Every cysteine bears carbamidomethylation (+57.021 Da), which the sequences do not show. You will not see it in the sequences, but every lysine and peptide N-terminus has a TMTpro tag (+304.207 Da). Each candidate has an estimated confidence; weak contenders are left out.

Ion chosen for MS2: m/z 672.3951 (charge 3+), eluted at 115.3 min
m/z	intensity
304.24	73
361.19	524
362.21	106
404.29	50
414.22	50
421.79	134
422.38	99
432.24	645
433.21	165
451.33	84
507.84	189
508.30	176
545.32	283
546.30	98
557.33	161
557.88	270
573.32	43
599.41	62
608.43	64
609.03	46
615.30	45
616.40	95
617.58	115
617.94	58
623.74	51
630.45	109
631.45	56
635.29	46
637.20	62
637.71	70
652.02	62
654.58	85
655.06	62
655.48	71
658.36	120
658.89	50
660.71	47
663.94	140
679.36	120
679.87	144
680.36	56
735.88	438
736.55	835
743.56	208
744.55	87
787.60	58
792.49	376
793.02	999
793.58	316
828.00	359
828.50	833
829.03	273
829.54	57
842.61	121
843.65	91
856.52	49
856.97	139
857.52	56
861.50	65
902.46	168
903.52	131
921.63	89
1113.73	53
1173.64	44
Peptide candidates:
1) VLLLVDGVDELLAGER [99%]
Calculated mass: 2014.1635 Da
Matched intensity: 45%
Backbone bonds with an ion: 11 of 15
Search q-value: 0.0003
Protein: NACHT domain-containing protein (KY5_5714c, A0A291QGJ9)
Location: 370-385
Species: Streptomyces formicae
Neutral mass: 2014.163 Da
Order not fixed by the main ion series: D6-G7, D9-E10, E15-R16
What each peak is:
304.24	73	y2
361.19	524	y3
362.21	106	y3 iso1
404.29	50	b1
414.22	50	y4-H2O
421.79	134	b5²⁺
422.38	99	?
432.24	645	y4
433.21	165	y4 iso1
451.33	84	?
507.84	189	b7²⁺
508.30	176	?
545.32	283	y5
546.30	98	y5 iso1
557.33	161	b8²⁺
557.88	270	?
573.32	43	?
599.41	62	?
608.43	64	?
609.03	46	?
615.30	45	?
616.40	95	?
617.58	115	?
617.94	58	?
623.74	51	?
630.45	109	b3
631.45	56	b3 iso1
635.29	46	?
637.20	62	?
637.71	70	?
652.02	62	?
654.58	85	?
655.06	62	?
655.48	71	?
658.36	120	y6
658.89	50	?
660.71	47	?
663.94	140	?
679.36	120	?
679.87	144	b10²⁺
680.36	56	?
735.88	438	b11²⁺
736.55	835	?
743.56	208	b4
744.55	87	b4 iso1
787.60	58	?
792.49	376	b12²⁺
793.02	999	?
793.58	316	?
828.00	359	b13²⁺
828.50	833	?
829.03	273	?
829.54	57	?
842.61	121	b5
843.65	91	?
856.52	49	?
856.97	139	b14²⁺
857.52	56	?
861.50	65	?
902.46	168	y8
903.52	131	?
921.63	89	?
1113.73	53	b8
1173.64	44	y11

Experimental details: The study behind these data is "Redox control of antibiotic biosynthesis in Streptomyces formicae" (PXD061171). The sample material stems from Streptomyces formicae. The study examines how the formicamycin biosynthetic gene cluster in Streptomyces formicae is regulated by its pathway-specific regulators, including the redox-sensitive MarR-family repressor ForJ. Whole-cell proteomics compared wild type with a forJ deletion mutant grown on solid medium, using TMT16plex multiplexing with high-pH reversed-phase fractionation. Recorded for this sample: material: whole-cell biomass; medium: SFM agar; time: 5 days growth. Cleaved with trypsin. Which instrument and fragmentation? Orbitrap Eclipse and CID. Low-resolution MS/MS; allow 0.5 m/z on fragment masses.